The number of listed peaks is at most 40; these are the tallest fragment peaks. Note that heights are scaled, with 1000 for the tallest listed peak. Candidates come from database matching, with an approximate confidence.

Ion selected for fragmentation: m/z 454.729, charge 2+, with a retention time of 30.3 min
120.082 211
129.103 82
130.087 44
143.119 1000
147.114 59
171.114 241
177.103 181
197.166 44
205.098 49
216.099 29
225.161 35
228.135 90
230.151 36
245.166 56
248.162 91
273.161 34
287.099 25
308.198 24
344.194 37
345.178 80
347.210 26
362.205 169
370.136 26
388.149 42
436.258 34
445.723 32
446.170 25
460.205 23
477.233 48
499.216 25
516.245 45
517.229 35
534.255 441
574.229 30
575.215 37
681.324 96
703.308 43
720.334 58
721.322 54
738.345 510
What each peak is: 120.082 Imm-F, 129.103 y1-H2O, 130.087 y1-NH3, 143.119 a2, 147.114 y1, 171.114 b2, 177.103 internal GF-CO, 205.098 internal GF, 216.099 internal NT, 228.135 b3, 230.151 y2-H2O, 248.162 y2, 287.099 internal GDN, 344.194 y3-H2O, 345.178 y3-NH3, 362.205 y3, 388.149 internal GDNT, 445.723 parent-H2O^2, 460.205 y4-NH3, 477.233 y4, 516.245 y5-H2O, 517.229 y5-NH3, 534.255 y5, 681.324 y6, 720.334 y7-H2O, 721.322 y7-NH3, 738.345 y7
Proposed peptide: GLGFGDNTK
Assignment confidence: very high, 99%
PTMs: none; Calculated monoisotopic mass: 907.4399 Da; Bond coverage: 7 of 8; Protein's organism: Homo sapiens

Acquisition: The sample comes from Homo sapiens. MS2 fragmentation method: HCD.